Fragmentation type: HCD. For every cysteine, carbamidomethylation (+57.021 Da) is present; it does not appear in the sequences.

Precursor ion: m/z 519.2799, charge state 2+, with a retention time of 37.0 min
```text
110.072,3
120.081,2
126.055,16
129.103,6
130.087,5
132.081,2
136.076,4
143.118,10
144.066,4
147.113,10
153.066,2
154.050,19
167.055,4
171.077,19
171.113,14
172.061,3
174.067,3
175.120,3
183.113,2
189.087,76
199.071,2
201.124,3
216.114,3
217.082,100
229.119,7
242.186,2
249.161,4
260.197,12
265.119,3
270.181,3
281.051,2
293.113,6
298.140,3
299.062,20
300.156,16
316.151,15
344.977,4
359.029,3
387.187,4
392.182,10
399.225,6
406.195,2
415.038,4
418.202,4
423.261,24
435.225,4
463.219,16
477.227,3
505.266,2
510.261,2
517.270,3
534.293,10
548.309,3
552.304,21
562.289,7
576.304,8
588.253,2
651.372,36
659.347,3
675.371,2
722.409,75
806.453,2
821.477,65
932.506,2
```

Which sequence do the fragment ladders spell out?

At charge 2+, a precursor m/z of 519.2799 gives a neutral mass of 1036.545 Da.

y ions in order from the C-terminus, measured from water plus a proton (19.018):
y1 147.113: +128.095 = K
y2 260.197: +113.084 = L/I
y3 423.261: +163.064 = Y
y4 552.304: +129.043 = E
y5 651.372: +99.068 = V
y6 722.409: +71.037 = A
y7 821.477: +99.068 = V
MH+ - last y ion: 216.08 = a gap that fits D + T, or E + S (order open)

b fragments, read from the N-terminus, starting with one proton (1.007):
b2 217.082: +216.075 = a gap that fits D + T, or E + S (order open)
b3 316.151: +99.069 = V
b4 387.187: +71.036 = A

Combined: <216.075>VAVEYLK. These steps give only the mass of each gap. L stands for leucine or isoleucine, which have the same mass.

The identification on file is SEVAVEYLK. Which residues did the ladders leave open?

The gap of 216.075 is SE, calculated 216.075.
The whole peptide comes to 1036.544 Da, against 1036.545 measured.

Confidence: firm, 99%
Peak identities: y1 (147.11), y2 (260.20), y3 (423.26), y4 (552.30), y5 (651.37), y6 (722.41), y7 (821.48), b2 (217.08), b3 (316.15), b4 (387.19), y1-H2O (129.10), y1-NH3 (130.09), y2-H2O (242.19), y4-H2O (534.29), y8-H2O (932.51), b2-H2O (199.07), b3-H2O (298.14), a2 (189.09), int VA-CO (143.12), int VA (171.11), int EV-CO (201.12), int EV (229.12), int EY-CO (265.12), int VAV (270.18), int EY (293.11), int EVA (300.16), int VEY (392.18), int EVAV (399.23), int EYL (406.20), int AVEY (463.22), int VEYL (505.27), imm. Y (136.08)